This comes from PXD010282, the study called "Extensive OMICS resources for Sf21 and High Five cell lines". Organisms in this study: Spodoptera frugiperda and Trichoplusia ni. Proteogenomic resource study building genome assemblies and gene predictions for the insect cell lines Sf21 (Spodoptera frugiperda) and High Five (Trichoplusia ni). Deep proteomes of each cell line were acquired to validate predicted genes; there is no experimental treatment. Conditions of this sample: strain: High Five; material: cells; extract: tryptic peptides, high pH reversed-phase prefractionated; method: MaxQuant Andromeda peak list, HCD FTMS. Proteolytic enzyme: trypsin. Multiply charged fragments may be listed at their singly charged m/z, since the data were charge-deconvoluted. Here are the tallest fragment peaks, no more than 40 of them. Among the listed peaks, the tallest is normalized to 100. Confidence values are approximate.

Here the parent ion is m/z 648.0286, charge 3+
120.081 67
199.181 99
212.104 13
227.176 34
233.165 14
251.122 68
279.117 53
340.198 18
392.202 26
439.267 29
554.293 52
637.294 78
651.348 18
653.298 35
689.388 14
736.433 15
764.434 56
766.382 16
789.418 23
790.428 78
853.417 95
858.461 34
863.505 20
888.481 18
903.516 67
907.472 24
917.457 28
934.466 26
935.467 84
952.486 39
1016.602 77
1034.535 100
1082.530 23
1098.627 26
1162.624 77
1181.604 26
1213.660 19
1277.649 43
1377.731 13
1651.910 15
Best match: ILPNKVDPLVSLMM(ox)VEK (fair); else ILPNKVDPLVSLM(ox)MVEK (speculative)
Measured neutral mass: 1941.064 Da
Peak assignments (best match): 653.30: y(5); 766.38: y(6); 853.42: y(7); 952.49: y(8); 1162.62: y(10); 1277.65: y(11); 858.46: y(15)^2; 227.18: b(2); 789.42: y(7)-CH4SO; 888.48: y(8)-CH4SO; 935.47: y(8)-NH3; 1098.63: y(10)-CH4SO; 1651.91: y(15)-CH4SO; 199.18: a(2); 340.20: internal PNK; 439.27: internal PNKV; 554.29: internal PNKVD; 651.35: internal PNKVDP